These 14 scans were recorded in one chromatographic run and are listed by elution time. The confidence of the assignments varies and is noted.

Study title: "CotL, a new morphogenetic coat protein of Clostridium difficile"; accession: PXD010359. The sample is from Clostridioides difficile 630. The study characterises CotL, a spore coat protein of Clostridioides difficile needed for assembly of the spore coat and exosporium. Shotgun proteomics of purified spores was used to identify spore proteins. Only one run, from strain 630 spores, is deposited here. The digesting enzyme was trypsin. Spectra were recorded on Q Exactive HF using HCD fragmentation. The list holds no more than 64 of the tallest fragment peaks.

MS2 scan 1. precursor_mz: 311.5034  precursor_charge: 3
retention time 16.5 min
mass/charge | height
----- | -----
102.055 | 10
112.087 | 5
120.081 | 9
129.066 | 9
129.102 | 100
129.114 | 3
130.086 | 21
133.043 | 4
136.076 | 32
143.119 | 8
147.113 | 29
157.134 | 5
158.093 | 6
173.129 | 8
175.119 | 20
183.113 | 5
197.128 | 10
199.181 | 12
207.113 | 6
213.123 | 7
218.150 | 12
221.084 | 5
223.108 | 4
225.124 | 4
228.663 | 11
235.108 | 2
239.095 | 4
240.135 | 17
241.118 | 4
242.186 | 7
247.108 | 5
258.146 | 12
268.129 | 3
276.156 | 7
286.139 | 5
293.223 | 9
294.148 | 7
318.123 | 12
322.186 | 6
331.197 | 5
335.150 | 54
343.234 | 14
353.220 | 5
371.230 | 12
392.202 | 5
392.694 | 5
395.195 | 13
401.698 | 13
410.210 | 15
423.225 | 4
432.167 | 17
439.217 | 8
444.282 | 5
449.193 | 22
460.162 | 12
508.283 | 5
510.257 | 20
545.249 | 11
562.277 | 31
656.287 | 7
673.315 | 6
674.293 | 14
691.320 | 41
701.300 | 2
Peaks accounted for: 335.150 = y2+, 691.320 = y5+, 562.277 = y4+, 449.193 = y3+, 175.119 = y1+, 432.167 = y3-NH3+, 410.210 = y6++, 674.293 = y5-NH3+, 343.234 = a3+, 401.698 = y6-NH3++, 371.230 = b3+, 318.123 = y2-NH3+, 545.249 = y4-NH3+, 102.055 = Imm-E, 242.186 = b2+, 158.093 = y1-NH3+, 673.315 = y5-H2O+, 112.087 = Imm-R-NH3, 353.220 = b3-H2O+, 133.043 = Imm-C(cam), 129.114 = Imm-R
Ranked matches:
1) LKELNC(cam)R (0.99)
PTMs: carbamidomethylation on C6
Precursor mass error: -2.7 ppm
Matched intensity: 41%

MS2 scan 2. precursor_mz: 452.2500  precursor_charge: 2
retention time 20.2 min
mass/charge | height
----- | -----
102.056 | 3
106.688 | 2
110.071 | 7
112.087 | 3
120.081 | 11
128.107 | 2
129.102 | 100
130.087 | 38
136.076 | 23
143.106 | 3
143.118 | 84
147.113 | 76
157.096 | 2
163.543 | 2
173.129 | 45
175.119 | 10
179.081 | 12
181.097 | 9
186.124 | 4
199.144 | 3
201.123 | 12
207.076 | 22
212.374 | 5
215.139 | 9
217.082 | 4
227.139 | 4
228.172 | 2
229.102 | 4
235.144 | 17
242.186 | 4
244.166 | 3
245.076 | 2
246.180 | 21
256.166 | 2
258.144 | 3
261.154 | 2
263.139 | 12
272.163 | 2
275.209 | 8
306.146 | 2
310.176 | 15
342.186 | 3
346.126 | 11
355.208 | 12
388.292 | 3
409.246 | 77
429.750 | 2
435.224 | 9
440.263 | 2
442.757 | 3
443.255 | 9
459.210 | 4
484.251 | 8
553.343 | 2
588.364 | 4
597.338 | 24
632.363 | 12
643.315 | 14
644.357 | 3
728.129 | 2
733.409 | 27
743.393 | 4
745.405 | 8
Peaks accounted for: none
Ranked matches: none found

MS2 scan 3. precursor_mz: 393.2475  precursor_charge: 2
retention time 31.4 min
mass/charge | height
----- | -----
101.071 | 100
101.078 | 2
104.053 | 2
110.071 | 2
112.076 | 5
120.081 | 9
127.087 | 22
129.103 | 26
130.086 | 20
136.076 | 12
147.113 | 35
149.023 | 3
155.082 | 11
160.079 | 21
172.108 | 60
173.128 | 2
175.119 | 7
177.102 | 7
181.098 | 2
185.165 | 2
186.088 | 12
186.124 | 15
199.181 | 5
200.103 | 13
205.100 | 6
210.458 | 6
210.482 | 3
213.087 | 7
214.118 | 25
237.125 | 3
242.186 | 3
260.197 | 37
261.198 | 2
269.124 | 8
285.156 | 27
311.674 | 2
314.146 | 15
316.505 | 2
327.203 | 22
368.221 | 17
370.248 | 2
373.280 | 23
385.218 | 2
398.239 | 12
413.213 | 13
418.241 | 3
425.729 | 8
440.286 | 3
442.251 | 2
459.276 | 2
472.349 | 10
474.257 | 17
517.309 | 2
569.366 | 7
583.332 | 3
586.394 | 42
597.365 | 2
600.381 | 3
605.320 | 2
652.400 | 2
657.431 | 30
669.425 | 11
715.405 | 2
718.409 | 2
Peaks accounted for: 101.071 = Imm-Q, 260.197 = y2+, 147.113 = y1+, 129.103 = y1-H2O+, 373.280 = y3+, 130.086 = y1-NH3+, 314.146 = b3+, 413.213 = b4+, 186.088 = b2+, 472.349 = y4+, 242.186 = y2-H2O+, 385.218 = a4+
Ranked matches:
1) GQQVILK (0.65)

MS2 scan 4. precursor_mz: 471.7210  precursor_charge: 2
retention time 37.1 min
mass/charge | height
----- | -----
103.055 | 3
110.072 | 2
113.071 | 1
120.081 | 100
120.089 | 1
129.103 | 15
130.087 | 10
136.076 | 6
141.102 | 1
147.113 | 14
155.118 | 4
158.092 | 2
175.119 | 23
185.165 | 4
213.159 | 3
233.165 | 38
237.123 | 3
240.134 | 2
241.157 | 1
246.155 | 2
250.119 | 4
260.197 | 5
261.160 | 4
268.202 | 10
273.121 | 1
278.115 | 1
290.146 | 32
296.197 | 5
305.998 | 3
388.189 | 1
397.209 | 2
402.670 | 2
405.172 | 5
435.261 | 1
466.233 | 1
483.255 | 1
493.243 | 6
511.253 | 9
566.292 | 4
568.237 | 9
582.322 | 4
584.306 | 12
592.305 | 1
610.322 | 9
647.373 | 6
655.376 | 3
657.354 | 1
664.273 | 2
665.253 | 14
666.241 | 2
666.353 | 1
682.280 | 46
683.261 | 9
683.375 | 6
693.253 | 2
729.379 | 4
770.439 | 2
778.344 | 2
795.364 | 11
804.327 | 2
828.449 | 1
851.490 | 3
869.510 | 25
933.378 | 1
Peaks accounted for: 120.081 = Imm-F, 682.280 = y5+, 233.165 = a2+, 290.146 = y2+, 175.119 = y1+, 665.253 = y5-NH3+, 795.364 = y6+, 568.237 = y4+, 136.076 = Imm-Y, 405.172 = y3+, 261.160 = b2+, 250.119 = int(NY-CO), 158.092 = y1-NH3+, 778.344 = y6-NH3+, 664.273 = y5-H2O+, 278.115 = int(NY), 273.121 = y2-NH3+
Ranked matches:
1) FLNYDDR (0.98)
PTMs: none
Precursor mass error: +3.3 ppm
Matched intensity: 59%

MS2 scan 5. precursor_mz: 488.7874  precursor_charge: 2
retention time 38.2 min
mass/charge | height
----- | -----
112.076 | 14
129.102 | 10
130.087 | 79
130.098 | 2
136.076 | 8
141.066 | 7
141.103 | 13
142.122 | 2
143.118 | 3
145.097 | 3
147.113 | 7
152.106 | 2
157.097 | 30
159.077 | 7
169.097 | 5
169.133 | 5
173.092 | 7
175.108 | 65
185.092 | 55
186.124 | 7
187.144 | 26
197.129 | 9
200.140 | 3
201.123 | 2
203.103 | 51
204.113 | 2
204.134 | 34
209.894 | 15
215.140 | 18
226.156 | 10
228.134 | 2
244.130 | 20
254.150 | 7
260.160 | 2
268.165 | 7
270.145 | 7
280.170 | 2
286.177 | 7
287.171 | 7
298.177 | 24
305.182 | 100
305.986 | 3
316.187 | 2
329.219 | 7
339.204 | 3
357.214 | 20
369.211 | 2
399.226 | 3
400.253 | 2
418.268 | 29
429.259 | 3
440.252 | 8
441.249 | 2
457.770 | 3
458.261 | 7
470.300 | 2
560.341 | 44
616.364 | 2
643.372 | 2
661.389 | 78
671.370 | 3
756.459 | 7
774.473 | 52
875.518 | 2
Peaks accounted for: none
Ranked matches: no peptide assigned

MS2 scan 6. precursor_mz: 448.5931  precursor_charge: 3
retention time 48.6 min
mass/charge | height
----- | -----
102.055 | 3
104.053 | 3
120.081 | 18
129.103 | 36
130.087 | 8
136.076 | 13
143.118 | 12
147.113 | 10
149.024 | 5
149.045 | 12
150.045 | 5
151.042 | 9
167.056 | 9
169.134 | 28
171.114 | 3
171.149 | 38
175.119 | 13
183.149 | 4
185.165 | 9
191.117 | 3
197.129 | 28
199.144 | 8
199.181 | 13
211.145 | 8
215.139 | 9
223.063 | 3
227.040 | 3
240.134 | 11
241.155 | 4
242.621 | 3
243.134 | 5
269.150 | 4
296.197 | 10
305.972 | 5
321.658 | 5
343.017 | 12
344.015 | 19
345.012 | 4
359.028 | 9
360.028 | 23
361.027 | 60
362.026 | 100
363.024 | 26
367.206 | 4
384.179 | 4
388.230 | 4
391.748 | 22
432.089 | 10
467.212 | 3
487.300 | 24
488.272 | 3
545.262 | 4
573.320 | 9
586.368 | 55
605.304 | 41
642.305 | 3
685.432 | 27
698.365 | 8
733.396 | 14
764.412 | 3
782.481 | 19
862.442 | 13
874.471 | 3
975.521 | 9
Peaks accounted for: 605.304 = y5+, 171.149 = a2+, 120.081 = Imm-F, 733.396 = y6+, 175.119 = y1+, 862.442 = y7+, 975.521 = y8+, 573.320 = y10++, 199.144 = b2+, 367.206 = y6++, 102.055 = Imm-E, 488.272 = y8++
Ranked matches:
1) VVGIIEKPGFER (0.85)
PTMs: none
Precursor mass error: -2.5 ppm
Matched intensity: 19%
Apparently also in the isolation window: IPVVVVNR (2+, m/z 448.29): 211.145 = b2+, 388.230 = y3+, 487.300 = y4+, 586.368 = y5+, 685.432 = y6+

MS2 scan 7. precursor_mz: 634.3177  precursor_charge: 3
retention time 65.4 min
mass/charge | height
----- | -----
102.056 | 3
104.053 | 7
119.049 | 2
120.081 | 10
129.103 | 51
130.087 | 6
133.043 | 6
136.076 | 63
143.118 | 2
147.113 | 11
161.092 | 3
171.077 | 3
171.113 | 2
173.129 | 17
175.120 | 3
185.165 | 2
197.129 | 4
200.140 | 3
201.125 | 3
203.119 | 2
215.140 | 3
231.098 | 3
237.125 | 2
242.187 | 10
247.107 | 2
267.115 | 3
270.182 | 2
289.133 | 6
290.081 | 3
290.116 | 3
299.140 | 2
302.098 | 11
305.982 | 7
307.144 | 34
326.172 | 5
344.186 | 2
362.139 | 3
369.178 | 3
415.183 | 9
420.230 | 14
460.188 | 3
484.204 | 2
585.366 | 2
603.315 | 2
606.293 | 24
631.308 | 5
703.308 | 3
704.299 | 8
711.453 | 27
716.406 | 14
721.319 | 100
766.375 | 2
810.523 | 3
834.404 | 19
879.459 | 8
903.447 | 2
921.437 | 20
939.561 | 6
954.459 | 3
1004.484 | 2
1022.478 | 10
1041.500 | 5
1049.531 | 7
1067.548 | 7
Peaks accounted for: none
Ranked matches: no peptide assigned

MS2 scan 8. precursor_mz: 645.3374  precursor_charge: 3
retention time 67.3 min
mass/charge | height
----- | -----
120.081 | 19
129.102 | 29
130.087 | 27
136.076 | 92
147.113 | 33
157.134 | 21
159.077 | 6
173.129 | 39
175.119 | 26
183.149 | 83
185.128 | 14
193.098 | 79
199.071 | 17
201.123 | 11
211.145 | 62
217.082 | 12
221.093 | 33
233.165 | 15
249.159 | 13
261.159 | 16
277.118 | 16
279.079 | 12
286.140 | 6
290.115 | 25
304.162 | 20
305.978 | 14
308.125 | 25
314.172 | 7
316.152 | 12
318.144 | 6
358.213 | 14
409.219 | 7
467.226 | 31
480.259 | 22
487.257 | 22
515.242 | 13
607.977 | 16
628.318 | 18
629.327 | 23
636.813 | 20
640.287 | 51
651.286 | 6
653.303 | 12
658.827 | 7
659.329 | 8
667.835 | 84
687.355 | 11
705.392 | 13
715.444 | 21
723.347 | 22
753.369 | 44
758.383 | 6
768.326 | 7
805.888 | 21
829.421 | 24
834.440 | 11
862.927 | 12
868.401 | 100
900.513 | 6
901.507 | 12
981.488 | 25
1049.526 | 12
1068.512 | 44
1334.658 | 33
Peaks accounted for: 667.835 = y12++, 183.149 = a2+, 211.145 = b2+, 147.113 = y1+, 1334.658 = y12+, 129.102 = y1-H2O+, 130.087 = y1-NH3+, 487.257 = int(PLFE), 723.347 = y13-H2O++, 805.888 = y14++, 120.081 = Imm-F, 358.213 = int(PLF), 705.392 = y6+, 1049.526 = y9+, 834.440 = y7+, 659.329 = y12-NH3++, 658.827 = y12-H2O++, 286.140 = int(PST)
Ranked matches:
1) IPLFEPSTSQEAKDMIK (0.90)
PTMs: none
Precursor mass error: +1.9 ppm
Matched intensity: 32%
Apparently also in the isolation window: GYSIDLC(cam)AYAR (2+, m/z 644.80): 175.119 = y1+, 221.093 = b2+, 308.125 = b3+, 409.219 = y3+, 480.259 = y4+, 640.287 = y5+, 753.369 = y6+, 868.401 = y7+, 981.488 = y8+, 1068.512 = y9+

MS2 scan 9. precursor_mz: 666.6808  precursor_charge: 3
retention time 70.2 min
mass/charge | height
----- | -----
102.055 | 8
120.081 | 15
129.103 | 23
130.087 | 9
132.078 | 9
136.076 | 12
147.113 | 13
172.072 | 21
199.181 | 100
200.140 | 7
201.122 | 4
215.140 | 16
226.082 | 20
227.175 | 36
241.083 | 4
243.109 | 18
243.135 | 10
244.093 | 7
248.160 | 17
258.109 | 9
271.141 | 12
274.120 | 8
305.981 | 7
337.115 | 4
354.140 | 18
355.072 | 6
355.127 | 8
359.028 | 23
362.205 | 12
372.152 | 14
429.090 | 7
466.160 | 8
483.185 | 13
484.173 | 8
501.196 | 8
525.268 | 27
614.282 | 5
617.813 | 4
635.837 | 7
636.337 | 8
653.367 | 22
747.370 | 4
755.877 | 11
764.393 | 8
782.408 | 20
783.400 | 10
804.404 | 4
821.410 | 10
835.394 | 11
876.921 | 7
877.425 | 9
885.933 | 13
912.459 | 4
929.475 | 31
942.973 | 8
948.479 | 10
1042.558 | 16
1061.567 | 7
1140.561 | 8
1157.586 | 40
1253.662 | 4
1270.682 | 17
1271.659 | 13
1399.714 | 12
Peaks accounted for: none
Ranked matches: unidentified

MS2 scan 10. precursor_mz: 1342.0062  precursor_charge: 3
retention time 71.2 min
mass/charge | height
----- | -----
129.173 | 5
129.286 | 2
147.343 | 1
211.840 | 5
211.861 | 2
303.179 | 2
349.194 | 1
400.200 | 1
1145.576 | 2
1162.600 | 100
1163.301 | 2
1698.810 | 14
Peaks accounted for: none
Ranked matches: unassigned

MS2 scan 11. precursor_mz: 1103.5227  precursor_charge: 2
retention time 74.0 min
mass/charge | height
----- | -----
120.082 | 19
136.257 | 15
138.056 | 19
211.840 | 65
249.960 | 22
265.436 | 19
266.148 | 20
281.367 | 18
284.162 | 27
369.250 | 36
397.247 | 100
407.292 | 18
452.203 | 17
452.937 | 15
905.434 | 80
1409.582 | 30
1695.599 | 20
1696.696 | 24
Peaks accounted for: 397.247 = b4+, 905.434 = y8+, 369.250 = a4+, 1409.582 = y12+, 284.162 = int(PSV), 1696.696 = y15+, 266.148 = int(PSV-H2O), 120.082 = Imm-F
Ranked matches:
1) IPSVISEATENC(cam)PFGENVDK (0.60)

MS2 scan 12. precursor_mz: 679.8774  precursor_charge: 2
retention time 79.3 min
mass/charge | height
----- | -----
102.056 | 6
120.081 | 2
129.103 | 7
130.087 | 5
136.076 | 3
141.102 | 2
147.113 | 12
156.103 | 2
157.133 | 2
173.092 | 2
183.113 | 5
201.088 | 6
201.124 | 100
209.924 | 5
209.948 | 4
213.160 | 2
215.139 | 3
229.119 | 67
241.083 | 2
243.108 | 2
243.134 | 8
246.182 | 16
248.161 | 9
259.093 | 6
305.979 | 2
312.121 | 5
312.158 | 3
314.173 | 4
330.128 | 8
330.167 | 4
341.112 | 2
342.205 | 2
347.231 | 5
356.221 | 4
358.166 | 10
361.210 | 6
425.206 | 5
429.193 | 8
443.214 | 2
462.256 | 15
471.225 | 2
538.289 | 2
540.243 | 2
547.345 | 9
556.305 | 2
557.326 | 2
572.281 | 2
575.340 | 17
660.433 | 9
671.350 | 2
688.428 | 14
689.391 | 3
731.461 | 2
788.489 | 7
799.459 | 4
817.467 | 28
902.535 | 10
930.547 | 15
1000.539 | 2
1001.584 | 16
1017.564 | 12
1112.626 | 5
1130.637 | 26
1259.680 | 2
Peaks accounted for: 201.124 = a2+, 229.119 = b2+, 817.467 = y7+, 1130.637 = y10+, 575.340 = y5+, 246.182 = y2+, 1001.584 = y9+, 462.256 = y4+, 930.547 = y8+, 688.428 = y6+, 147.113 = y1+, 358.166 = b3+, 330.128 = int(EEA), 429.193 = b4+, 243.134 = int(IE), 129.103 = y1-H2O+, 361.210 = y3+, 201.088 = int(EA), 259.093 = int(EE), 102.056 = Imm-E, 130.087 = y1-NH3+, 1112.626 = y10-H2O+, 312.121 = int(EEA-H2O), 799.459 = y7-H2O+, 314.173 = int(EAI), 356.221 = int(IEI), 330.167 = a3+, 215.139 = int(LT), 671.350 = precursor-NH3++, 1259.680 = y11+, 443.214 = int(EEAI), 241.083 = int(EE-H2O), 173.092 = int(EA-CO), 557.326 = y5-H2O+
Ranked matches:
1) VEEAIEILTDVK (0.99)
PTMs: none
Precursor mass error: +4.5 ppm
Matched intensity: 79%

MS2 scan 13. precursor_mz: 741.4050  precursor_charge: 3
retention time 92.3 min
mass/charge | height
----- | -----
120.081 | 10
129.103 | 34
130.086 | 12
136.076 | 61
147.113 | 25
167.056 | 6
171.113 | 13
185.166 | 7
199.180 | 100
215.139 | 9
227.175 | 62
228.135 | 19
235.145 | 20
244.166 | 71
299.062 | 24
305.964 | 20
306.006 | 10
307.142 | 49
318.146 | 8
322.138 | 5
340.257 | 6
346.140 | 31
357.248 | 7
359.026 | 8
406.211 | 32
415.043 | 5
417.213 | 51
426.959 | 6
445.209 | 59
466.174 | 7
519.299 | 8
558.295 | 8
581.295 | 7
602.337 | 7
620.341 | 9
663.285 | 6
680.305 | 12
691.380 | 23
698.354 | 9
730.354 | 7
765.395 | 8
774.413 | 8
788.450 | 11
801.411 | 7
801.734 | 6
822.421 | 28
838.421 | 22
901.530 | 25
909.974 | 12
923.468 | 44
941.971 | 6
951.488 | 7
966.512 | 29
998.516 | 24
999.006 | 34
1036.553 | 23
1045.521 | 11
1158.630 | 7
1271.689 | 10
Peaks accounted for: 199.180 = a2+, 227.175 = b2+, 307.142 = y2+, 129.103 = y1-H2O+, 406.211 = y3+, 966.512 = y18-CH4SO++, 147.113 = y1+, 998.516 = y18++, 691.380 = y6+, 838.421 = y7+, 909.974 = y17-CH4SO++, 130.086 = y1-NH3+, 120.081 = Imm-F, 1271.689 = b12+, 620.341 = y5+, 774.413 = y7-CH4SO+, 519.299 = y4+, 602.337 = y5-H2O+, 951.488 = y8+, 581.295 = y11-H2O++, 941.971 = y17++, 340.257 = b3+
Ranked matches:
1) LLLMTRPAFGGNIM(ox)ATIVC(cam)K (0.80)
2) LLLM(ox)TRPAFGGNIMATIVC(cam)K (0.05)
Same sequence; the site is what is uncertain.

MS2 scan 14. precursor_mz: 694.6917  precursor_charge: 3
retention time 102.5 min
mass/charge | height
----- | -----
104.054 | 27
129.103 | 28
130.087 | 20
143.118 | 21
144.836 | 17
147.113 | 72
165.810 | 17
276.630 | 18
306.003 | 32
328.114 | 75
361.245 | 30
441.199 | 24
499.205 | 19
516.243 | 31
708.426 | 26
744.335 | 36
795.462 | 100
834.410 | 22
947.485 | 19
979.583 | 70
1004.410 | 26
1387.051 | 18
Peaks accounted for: 795.462 = y7+, 147.113 = y1+, 979.583 = y9+, 744.335 = b7+, 516.243 = b5+, 361.245 = y3+, 129.103 = y1-H2O+, 104.054 = Imm-M, 708.426 = y6+, 1004.410 = b9+, 130.087 = y1-NH3+
Ranked matches:
1) LSNSNPMMEVALSSIFTIK (0.90)
PTMs: none
Precursor mass error: -0.2 ppm
Matched intensity: 62%